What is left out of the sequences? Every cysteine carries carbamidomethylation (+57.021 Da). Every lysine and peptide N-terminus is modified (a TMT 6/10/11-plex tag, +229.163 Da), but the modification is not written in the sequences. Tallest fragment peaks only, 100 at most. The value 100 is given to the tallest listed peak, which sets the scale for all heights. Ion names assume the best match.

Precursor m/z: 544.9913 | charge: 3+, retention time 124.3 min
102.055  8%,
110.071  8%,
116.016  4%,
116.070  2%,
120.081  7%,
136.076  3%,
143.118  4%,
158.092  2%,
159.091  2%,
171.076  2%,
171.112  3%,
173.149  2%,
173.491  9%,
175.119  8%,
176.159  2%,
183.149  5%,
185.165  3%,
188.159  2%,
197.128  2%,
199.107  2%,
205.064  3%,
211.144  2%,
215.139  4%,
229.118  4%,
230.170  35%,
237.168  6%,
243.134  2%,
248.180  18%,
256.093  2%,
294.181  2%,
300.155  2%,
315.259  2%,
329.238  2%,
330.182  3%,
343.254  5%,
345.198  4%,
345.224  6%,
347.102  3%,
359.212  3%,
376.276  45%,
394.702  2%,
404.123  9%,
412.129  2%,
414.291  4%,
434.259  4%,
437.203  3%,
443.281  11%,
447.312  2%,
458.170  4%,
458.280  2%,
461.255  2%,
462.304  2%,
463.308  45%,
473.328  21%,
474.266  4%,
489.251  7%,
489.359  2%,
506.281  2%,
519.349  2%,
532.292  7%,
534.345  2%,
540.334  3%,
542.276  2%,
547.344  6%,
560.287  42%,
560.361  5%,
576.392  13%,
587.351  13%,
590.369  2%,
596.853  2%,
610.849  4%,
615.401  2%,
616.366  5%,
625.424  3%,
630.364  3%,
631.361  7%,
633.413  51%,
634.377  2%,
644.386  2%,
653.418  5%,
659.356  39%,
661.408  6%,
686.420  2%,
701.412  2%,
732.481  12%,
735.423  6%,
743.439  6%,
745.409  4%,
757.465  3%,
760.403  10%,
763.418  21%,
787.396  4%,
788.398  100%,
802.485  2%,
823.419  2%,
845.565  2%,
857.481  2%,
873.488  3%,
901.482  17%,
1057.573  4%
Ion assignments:
b6: 788.398
y4: 633.413
y1: 376.276
y2: 463.308
b4: 560.287
b5: 659.356
intact tag: 230.170
b7: 901.482
y3: 576.392
y5: 732.481
a6: 760.403
immonium E: 102.055
a5: 631.361
a4: 532.292
b3: 489.251
b9: 1057.573
int. VE: 229.118
b1: 345.198
int. EI-CO: 215.139
int. AV-CO: 143.118
a7: 873.488
int. AV: 171.112
y4-H2O: 615.401
b4-H2O: 542.276
int. AVE: 300.155
y6: 845.565
a3: 461.255
int. EI: 243.134
Match: DGSAVEIVGLSK 99%
Modified residues: only the fixed ones; Backbone bonds with an ion: 10 of 11; Precursor neutral mass: 1631.952 Da; Stretches of unproven order: G2-S3
Likely co-fragmented peptide: FGISEPLTSPK [z=3] - b2 434.259, y2 473.328, b3 547.344, y3 560.361, b4 634.377, y4 661.408, b5 763.418

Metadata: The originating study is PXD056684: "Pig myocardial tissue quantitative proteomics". The sample analysed here came from Sus scrofa domesticus. Experimental condition: strain: Large White; material: myocardial tissue. For digestion, trypsin was used. Acquisition: HCD on Orbitrap Fusion.